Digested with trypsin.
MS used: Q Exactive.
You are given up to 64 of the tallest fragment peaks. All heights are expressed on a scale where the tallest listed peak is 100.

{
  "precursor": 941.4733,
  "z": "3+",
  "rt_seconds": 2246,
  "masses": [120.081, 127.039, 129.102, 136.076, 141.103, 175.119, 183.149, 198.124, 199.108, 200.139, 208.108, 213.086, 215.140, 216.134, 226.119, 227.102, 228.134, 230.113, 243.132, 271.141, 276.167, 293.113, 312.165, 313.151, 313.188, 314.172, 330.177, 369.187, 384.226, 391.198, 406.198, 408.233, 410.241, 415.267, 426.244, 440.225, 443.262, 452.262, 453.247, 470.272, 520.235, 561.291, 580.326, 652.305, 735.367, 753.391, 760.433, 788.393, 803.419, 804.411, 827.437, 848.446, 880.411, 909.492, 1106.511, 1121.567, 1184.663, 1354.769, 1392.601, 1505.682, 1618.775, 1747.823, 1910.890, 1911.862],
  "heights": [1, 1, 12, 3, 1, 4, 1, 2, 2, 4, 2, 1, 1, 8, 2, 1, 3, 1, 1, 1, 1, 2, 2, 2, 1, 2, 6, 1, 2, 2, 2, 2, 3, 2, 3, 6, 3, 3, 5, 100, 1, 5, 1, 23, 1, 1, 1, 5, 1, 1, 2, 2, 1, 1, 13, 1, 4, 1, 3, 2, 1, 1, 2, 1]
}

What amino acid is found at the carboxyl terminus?
That is arginine (R).

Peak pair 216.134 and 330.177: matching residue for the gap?
The two peaks differ by 114.043; this matches asparagine (N), residue mass 114.043.

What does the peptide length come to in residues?
Length: 25 residues.

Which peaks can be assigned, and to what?
136.076: immonium Y; 175.119: y1+; 198.124: b2-H2O+; 199.108: b2-NH3+; 200.139: NI-CO internal; 213.086: DP internal; 215.140: EL-CO internal; 216.134: b2+; 227.102: PE internal; 228.134: NI internal; 243.132: EL internal; 276.167: y2+; 293.113: YE internal; 312.165: b3-H2O+; 313.151: b3-NH3+; 330.177: b3+; 369.187: PDR internal; 391.198: NIY internal; 406.198: IYE internal; 415.267: a4+; 440.225: DRPA internal; 443.262: b4+; 452.262: y4-H2O+; 453.247: y4-NH3+; 470.272: y4+; 561.291: y10++; 652.305: PDRPAD internal; 735.367: b6+; 753.391: y7+; 788.393: y14++; 848.446: b7+; 909.492: y8+; 1121.567: y10+

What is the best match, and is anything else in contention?
SKNIYELLGNDPELDPDRPADPPTR
Reliability: high, 99%
Other contenders: none in contention